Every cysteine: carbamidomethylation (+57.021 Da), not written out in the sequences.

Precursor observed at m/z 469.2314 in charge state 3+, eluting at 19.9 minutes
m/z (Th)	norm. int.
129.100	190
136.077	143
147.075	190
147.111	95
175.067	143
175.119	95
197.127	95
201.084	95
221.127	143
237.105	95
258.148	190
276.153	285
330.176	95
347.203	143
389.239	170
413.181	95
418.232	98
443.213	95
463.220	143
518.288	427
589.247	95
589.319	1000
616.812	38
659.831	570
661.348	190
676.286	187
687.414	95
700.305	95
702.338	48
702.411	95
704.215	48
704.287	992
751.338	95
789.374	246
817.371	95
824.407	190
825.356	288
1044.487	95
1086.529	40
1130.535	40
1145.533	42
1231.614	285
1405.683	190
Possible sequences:
1. SSDREEIAEIEK [99%]
Mods: none
Backbone bonds with an ion: 8 of 11
Neutral mass: 1404.672 Da
Order not fixed by the main ion series: D3-E6
Fragment assignments:
147.075	a2
147.111	y1
258.148	y2-H2O
276.153	y2
389.239	y3
443.213	int EEIA
463.220	precursor-H2O 3+
518.288	y4
589.319	y5
659.831	y11 2+
702.411	y6
704.287	b6
789.374	a7
817.371	b7
1130.535	b10
1231.614	y10
1405.683	precursor

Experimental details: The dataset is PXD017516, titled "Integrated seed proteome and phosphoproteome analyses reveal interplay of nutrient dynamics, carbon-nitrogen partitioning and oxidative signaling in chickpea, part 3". The sample was sourced from Cicer arietinum. Enzyme: trypsin. The instrument in this experiment was TripleTOF 6600.